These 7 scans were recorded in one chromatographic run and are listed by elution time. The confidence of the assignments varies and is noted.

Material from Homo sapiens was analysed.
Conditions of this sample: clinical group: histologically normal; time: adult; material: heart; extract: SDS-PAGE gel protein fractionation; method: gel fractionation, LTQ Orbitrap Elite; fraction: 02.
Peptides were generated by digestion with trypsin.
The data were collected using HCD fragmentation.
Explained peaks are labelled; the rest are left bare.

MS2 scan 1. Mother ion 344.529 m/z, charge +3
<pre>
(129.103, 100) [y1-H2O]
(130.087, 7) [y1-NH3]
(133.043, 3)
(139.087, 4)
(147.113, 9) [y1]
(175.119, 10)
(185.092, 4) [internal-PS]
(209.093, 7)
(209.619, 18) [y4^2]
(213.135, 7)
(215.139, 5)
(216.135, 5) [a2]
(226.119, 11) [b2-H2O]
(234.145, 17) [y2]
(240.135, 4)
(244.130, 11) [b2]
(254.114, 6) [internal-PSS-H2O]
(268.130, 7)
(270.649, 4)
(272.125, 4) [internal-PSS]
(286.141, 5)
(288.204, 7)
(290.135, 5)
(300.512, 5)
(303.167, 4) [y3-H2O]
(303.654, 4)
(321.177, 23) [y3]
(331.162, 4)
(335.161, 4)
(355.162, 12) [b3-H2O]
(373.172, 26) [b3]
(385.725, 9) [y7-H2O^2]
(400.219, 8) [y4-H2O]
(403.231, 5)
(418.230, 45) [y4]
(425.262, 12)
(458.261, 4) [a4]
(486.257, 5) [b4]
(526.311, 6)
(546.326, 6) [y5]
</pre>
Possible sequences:
- DKEIKPSSK [99%]
From protein: Titin (TTN, Q8WZ42) | Protein's organism: Homo sapiens | Measured neutral mass: 1030.565 Da | Order not shown by the fragments: D1-K2

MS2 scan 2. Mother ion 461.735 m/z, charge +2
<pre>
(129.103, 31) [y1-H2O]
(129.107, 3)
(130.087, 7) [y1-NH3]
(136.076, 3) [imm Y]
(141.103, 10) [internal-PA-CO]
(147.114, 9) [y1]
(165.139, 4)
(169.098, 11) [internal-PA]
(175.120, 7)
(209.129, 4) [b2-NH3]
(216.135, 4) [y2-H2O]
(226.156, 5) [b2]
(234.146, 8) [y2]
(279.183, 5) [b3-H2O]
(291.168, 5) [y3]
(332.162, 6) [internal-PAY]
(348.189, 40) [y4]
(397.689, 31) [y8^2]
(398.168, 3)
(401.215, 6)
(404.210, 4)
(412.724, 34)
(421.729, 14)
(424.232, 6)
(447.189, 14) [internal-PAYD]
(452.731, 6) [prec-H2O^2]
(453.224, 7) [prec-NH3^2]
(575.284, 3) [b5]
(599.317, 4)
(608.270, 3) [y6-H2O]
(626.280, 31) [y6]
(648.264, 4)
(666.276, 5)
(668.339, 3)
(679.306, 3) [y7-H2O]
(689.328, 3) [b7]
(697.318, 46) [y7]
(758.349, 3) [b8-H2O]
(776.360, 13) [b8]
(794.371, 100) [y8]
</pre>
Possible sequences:
- KPAYDGGSK [99%]
From protein: Titin (TTN, Q8WZ42) | Protein's organism: Homo sapiens | Measured neutral mass: 921.455 Da | Order not shown by the fragments: Y4-D5

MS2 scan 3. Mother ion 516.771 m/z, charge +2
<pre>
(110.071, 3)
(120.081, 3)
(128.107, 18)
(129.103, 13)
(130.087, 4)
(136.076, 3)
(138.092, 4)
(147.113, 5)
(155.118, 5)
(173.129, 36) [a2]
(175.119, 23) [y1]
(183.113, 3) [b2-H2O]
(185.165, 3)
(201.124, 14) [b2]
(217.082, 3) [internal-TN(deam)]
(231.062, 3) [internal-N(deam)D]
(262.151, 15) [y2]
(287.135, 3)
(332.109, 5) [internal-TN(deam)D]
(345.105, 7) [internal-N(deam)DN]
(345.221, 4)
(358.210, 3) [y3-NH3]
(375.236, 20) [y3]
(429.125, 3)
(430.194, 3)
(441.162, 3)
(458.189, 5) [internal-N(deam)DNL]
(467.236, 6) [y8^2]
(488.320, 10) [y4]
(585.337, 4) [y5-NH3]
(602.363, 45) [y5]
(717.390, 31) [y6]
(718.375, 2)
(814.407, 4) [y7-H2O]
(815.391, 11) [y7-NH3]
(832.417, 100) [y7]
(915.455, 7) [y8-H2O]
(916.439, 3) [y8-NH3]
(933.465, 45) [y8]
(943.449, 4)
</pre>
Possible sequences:
- VTN(deam)DNLLSR [99%]
From protein: Titin (TTN, Q8WZ42) | Protein's organism: Homo sapiens | Measured neutral mass: 1031.527 Da | Order not shown by the fragments: none

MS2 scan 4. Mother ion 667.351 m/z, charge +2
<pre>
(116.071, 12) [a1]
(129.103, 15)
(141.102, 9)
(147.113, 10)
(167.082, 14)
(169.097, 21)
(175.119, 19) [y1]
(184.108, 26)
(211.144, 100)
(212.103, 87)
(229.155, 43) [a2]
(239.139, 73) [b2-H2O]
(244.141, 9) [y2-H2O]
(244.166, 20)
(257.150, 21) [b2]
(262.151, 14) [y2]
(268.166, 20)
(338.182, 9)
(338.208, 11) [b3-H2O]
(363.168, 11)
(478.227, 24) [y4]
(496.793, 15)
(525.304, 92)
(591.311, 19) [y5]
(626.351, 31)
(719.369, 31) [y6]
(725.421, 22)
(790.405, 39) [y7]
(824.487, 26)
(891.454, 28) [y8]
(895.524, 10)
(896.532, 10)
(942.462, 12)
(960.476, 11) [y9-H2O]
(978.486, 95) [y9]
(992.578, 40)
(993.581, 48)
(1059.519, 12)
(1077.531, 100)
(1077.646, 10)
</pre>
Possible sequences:
- (ac)-TIVSTAQISESR [99%]
From protein: Titin (TTN, Q8WZ42) | Protein's organism: Homo sapiens | Measured neutral mass: 1332.687 Da | Order not shown by the fragments: T1-I2, S9-E10

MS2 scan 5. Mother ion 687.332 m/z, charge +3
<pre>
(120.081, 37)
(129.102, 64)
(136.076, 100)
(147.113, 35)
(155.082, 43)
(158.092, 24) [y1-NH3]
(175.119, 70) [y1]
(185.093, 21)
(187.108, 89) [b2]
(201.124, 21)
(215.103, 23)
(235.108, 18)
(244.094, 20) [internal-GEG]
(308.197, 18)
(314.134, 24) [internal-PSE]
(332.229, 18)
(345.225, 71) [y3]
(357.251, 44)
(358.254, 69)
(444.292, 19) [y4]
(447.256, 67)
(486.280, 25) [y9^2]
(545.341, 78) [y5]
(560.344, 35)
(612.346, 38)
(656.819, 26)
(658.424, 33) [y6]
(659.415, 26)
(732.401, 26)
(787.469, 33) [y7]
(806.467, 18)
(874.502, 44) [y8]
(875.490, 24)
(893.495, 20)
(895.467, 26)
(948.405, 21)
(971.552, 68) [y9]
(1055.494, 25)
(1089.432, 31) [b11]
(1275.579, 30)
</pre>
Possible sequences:
- VSAENEN(deam)GEGTPSEITVVAR [75%]
- VSAEN(deam)ENGEGTPSEITVVAR [15%]
From protein: Titin (TTN, Q8WZ42) | Protein's organism: Homo sapiens | Measured neutral mass: 2058.974 Da

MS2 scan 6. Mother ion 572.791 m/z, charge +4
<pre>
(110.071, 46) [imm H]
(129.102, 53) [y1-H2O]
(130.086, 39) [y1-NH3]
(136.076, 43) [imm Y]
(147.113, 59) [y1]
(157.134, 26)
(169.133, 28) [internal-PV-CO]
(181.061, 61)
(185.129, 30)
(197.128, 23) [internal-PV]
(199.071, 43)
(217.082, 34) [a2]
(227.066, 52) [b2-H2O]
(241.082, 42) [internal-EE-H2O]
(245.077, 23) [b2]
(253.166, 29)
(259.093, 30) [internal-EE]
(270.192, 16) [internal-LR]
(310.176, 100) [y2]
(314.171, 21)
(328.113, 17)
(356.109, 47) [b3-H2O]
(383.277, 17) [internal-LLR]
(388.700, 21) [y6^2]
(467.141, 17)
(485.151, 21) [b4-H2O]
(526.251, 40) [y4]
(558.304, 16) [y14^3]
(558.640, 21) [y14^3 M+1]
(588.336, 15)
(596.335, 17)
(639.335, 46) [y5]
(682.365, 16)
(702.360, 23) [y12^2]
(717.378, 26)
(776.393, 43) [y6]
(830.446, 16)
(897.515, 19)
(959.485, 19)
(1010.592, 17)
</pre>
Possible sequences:
- EDEELLRPVTTTQHLSEYK [90%]
From protein: Titin (TTN, Q8WZ42) | Protein's organism: Homo sapiens | Measured neutral mass: 2287.135 Da | Order not shown by the fragments: E1-D2, E3-L5, L6-R7, P8-Q13, S16-E17

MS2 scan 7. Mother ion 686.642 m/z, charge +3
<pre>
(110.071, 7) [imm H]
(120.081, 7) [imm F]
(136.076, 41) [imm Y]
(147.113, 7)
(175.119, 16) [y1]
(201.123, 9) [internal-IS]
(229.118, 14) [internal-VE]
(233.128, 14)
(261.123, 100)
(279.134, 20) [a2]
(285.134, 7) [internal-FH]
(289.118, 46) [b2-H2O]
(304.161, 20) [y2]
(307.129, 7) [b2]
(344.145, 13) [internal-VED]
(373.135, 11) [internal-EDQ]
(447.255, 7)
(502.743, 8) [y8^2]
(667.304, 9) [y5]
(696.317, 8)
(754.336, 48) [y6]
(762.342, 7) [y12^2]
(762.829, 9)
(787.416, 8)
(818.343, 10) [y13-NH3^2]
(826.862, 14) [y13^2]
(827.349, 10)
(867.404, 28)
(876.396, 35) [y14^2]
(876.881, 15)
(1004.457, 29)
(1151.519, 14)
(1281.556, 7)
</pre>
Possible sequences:
- (ac)-TYVEDQEFHISSFEER [99%]
From protein: Titin (TTN, Q8WZ42) | Protein's organism: Homo sapiens | Measured neutral mass: 2056.904 Da | Order not shown by the fragments: T1-Y2, D5-F8, H9-I10, S12-E14